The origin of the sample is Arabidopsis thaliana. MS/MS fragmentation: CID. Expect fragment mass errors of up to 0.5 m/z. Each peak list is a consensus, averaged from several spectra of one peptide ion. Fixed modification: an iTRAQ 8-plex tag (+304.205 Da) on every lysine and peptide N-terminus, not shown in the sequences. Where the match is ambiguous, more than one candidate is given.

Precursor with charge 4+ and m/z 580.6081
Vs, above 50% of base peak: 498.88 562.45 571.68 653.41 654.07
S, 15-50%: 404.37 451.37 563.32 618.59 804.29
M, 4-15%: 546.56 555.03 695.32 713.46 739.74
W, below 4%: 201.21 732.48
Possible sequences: {"VPVITTVAGALATAEGIK": "60%"}
Annotated peaks: 451.37 y1 | 653.41 y11 2+ | 804.29 y14 2+ | 404.37 b1 | 713.46 b4 | 571.68 b9 2+ | 546.56 y2-H2O | 732.48 y4-H2O | 695.32 b4-H2O